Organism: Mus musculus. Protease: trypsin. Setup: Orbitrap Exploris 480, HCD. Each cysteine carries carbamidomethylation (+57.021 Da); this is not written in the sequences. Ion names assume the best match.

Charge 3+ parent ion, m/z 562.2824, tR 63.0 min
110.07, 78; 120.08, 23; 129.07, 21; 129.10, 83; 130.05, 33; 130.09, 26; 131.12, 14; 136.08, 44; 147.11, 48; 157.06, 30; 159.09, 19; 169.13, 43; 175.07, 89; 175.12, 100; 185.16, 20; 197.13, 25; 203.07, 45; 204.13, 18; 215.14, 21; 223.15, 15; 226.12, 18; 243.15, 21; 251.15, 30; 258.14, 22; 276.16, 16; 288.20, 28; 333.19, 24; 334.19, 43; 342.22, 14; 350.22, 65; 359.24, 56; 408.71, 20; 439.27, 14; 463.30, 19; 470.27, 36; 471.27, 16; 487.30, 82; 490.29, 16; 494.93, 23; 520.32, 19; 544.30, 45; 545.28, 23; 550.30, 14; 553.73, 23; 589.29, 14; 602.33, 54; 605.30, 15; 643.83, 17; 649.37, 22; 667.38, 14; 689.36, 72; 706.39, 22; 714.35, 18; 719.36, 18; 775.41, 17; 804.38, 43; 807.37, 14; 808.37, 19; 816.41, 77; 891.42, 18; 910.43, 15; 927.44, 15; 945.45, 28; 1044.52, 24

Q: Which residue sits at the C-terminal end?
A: K, that is, lysine.

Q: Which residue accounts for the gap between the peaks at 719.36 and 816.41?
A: That is a gap of 97.05, so it matches proline (P) (residue mass 97.05).

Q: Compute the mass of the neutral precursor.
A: It is 1683.825 Da, since (m/z − 1.00728) × 3 gives that value.

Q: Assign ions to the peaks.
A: 147.11 [y1 +K], 276.16 [y2 +E], 719.36 [y6], 816.41 [y7 +P], 408.71 [y7++], 945.45 [y8 +E], 1044.52 [y9 +V], 643.83 [y11++ +NK], 494.93 [y13+++ +PV], 203.07 [b2 +DS], 129.10 [y1-H2O], 130.09 [y1-NH3], 258.14 [y2-H2O], 927.44 [y8-H2O], 175.07 [a2], 342.22 [internal-VNK], 439.27 [internal-PVNK], 667.38 [internal-PVNKVE]

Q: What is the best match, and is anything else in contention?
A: DSPVNKVEPNDTLEK (prob. 99%)
Probable co-eluting peptide: VIHLGEGSSDSDQAIR (3+), giving 175.12 [y1], 288.20 [y2], 350.22 [b3], 359.24 [y3], 463.30 [b4], 487.30 [y4], 520.32 [b5], 602.33 [y5], 649.37 [b6], 689.36 [y6], 706.39 [b7], 804.38 [y7], 891.42 [y8]